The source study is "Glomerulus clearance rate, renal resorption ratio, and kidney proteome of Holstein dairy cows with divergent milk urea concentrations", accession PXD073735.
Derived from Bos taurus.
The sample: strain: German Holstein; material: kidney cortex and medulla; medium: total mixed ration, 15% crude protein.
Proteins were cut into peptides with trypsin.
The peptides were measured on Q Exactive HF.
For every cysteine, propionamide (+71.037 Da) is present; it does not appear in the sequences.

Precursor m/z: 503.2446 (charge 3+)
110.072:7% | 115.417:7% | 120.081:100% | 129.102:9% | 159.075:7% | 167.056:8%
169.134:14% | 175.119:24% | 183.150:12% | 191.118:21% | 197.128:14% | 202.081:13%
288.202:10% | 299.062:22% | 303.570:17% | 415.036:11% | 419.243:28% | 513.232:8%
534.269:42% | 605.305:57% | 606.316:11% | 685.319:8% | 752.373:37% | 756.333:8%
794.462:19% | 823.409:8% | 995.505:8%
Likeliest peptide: SNDPVATAFADMLR
Confidence: very high, 99%
Modifications: none; Explained intensity: 70%; Bonds covered: 9 of 13; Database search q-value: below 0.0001; Organism: Bos taurus; Neutral mass: 1506.712 Da
Ion assignments:
- imm. F, 120.08
- y5, 605.31
- y4, 534.27
- y6, 752.37
- y3, 419.24
- y1, 175.12
- PV internal, 197.13
- PV-CO internal, 169.13
- b2, 202.08
- y2, 288.20
- y9, 995.51
- y7, 823.41
- b5, 513.23
- b7, 685.32